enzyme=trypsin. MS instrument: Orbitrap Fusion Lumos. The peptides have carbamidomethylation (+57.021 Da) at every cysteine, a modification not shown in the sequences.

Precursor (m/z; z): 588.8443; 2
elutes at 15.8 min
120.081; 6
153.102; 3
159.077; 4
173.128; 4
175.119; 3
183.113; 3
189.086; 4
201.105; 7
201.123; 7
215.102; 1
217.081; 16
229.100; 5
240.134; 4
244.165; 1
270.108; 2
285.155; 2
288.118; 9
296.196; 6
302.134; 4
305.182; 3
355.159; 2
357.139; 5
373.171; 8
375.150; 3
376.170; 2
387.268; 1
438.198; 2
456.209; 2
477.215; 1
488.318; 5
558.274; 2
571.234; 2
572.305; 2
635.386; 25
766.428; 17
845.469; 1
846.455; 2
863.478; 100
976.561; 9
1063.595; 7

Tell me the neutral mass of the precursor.
With 1.00728 as the proton mass, (m/z − 1.00728) × 2 = 1175.674 Da.

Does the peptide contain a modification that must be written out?
No, nothing to report.

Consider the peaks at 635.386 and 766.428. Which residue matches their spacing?
Observed 131.042, residue mass 131.040, matched to methionine (M).

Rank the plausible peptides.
{"LSLPMFTVLR": "99%"}

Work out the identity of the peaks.
120.081 (imm. F), 173.128 (a2), 175.119 (y1), 183.113 (b2-H2O), 201.105 (int(PM-CO)), 201.123 (b2), 229.100 (int(PM)), 296.196 (b3-H2O), 376.170 (int(PMF)), 387.268 (y3), 477.215 (int(PMFT)), 488.318 (y4), 635.386 (y5), 766.428 (y6), 845.469 (y7-H2O), 846.455 (y7-NH3), 863.478 (y7), 976.561 (y8), 1063.595 (y9)